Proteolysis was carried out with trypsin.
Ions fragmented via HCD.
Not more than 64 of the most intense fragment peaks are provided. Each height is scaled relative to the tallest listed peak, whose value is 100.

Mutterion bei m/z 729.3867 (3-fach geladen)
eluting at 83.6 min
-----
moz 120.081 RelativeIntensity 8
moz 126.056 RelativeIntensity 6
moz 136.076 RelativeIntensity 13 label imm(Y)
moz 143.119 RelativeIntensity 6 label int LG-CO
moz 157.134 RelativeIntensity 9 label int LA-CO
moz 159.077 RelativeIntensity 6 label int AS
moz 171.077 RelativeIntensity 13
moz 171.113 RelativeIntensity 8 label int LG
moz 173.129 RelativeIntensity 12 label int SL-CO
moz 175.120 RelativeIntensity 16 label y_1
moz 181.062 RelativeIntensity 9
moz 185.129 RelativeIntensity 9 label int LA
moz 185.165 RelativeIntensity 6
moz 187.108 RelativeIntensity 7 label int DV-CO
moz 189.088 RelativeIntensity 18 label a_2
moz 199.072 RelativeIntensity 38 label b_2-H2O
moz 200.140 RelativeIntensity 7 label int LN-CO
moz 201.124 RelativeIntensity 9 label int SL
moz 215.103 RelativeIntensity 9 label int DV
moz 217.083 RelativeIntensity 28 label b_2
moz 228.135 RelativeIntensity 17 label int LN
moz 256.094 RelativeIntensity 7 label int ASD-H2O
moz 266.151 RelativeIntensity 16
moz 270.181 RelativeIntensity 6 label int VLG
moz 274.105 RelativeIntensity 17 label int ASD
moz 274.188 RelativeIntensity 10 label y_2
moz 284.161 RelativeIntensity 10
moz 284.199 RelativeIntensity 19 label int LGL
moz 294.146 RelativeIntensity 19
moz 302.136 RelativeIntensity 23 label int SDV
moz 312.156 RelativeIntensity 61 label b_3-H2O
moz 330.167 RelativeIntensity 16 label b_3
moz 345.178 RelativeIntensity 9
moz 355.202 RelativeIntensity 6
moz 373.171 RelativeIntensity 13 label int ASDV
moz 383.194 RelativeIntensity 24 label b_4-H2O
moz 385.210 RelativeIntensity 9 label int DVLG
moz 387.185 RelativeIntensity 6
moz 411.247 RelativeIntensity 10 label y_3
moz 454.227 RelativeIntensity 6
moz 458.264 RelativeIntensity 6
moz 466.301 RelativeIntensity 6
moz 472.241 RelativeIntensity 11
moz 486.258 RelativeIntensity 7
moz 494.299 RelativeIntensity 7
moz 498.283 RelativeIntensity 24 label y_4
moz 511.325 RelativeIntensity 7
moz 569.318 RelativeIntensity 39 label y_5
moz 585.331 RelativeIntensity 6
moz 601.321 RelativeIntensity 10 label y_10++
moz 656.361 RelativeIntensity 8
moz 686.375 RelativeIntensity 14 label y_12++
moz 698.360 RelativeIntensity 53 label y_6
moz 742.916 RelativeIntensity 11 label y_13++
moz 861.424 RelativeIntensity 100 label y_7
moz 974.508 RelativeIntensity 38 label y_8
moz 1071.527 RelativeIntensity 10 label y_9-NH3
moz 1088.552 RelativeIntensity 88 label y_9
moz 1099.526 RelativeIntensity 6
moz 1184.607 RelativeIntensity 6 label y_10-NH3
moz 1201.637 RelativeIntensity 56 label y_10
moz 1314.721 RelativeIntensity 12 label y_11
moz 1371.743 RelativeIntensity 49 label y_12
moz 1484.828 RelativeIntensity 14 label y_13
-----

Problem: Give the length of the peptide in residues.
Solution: The peptide has 20 residues.

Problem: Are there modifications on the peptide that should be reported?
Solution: None to report.

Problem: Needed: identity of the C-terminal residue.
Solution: Arginine, R.

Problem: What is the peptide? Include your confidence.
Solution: ESLASDVLGLLNLYEASHVR
Conf.: 0.99
Runners-up: none found